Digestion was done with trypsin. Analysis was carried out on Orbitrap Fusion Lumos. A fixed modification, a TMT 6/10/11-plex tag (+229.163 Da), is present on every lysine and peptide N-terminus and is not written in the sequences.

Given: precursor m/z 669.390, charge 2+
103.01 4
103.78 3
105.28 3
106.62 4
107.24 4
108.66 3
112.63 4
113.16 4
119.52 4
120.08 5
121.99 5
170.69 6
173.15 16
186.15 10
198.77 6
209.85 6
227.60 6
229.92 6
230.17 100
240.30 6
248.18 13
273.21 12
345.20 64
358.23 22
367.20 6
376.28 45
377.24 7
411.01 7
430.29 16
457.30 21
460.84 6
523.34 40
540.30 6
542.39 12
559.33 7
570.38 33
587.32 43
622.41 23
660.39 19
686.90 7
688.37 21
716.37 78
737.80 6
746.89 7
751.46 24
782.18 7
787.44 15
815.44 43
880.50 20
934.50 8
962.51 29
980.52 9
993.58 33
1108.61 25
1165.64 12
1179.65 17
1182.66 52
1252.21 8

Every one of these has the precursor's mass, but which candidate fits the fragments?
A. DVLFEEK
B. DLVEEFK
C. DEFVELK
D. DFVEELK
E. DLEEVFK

Candidate E, DLEEVFK.

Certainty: 0.99
Fragment assignments: 376.28 -> y_1+, 523.34 -> y_2+, 622.41 -> y_3+, 751.46 -> y_4+, 880.50 -> y_5+, 993.58 -> y_6+, 345.20 -> b_1+, 587.32 -> b_3+, 716.37 -> b_4+, 815.44 -> b_5+, 962.51 -> b_6+, 430.29 -> a_2+, 559.33 -> a_3+, 688.37 -> a_4+, 787.44 -> a_5+, 660.39 -> prec-H2O++, 120.08 -> immonium F, 230.17 -> intact tag